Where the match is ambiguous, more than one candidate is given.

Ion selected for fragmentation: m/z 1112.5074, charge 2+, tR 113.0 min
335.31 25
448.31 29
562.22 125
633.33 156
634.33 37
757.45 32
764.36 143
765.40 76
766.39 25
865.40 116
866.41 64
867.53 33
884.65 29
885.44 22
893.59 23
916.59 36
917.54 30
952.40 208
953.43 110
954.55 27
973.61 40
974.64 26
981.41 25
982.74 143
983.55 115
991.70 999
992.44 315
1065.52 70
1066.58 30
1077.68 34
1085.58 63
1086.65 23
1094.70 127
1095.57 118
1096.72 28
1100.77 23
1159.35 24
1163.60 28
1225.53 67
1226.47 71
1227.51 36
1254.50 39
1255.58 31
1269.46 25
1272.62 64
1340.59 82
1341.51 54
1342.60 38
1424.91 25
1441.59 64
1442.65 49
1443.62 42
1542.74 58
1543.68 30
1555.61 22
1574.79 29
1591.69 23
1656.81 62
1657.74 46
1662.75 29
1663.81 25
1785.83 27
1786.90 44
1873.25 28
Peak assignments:
448.31 y3
562.22 y4
633.33 y5
764.36 y6
865.40 y7
952.40 y8
1065.52 y9
1225.53 y10
1340.59 y11
1441.59 y12
1542.74 y13
1656.81 y14
1785.83 y15
893.59 y15++
991.70 y17++
1159.35 b10
1272.62 b11
1591.69 b14
1662.75 b15
982.74 y17-H2O++
981.41 b9-H2O
1254.50 b11-H2O
1574.79 b14-NH3
634.33 y5 13C
953.43 y8 13C
1066.58 y9 13C
1543.68 y13 13C
1657.74 y14 13C
1663.81 b15 13C
Peptide matches:
  ELPVENTTDC[Carbamidomethyl]LSTMANIC[Carbamidomethyl]R, probability 99%
Calculated mass: 2222.9970 Da; Share of listed intensity explained: 62%; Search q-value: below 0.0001; Neutral mass: 2223.000 Da

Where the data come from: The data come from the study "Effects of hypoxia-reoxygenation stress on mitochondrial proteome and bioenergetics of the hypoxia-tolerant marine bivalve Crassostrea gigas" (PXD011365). The sample comes from Magallana gigas. Sample conditions: material: gill mitochondria; extract: phosphoprotein-enriched mitochondrial proteins. The proteins underwent trypsin digestion. Fragmentation type: CID. Expect fragment mass errors of up to 0.5 m/z.